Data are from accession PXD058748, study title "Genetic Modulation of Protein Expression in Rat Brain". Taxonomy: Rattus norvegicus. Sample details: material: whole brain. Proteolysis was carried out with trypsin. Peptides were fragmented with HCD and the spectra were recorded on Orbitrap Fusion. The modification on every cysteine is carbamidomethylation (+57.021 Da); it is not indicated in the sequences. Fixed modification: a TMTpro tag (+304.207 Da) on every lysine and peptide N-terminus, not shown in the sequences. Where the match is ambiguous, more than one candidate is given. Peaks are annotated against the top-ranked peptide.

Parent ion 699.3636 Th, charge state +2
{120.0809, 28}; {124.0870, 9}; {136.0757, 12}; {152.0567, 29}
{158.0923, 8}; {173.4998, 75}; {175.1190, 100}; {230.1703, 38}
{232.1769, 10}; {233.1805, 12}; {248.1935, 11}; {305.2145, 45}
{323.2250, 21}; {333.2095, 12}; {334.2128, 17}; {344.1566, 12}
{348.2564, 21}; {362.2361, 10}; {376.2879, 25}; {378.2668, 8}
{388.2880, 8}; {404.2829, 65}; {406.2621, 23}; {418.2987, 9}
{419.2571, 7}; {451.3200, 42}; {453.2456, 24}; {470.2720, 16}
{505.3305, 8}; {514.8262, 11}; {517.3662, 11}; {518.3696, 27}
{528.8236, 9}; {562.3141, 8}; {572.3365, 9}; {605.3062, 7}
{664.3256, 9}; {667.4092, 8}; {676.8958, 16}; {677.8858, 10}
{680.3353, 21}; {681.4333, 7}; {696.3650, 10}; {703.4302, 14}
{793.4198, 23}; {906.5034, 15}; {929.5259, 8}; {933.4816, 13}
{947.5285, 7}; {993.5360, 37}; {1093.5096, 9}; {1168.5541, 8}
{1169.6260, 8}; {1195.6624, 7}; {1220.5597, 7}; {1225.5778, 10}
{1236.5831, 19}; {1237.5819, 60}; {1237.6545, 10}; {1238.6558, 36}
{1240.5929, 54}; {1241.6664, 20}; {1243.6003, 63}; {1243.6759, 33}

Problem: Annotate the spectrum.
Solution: 175.1190 y1 +R, 605.3062 y5, 933.4816 y9, 680.3353 b4, 793.4198 b5 +L, 906.5034 b6 +L, 158.0923 y1-NH3, 344.1566 y3-NH3, 305.2145 cleaved tag

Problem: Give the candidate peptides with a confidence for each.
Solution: CAGSLLMADR (prob. 0.99)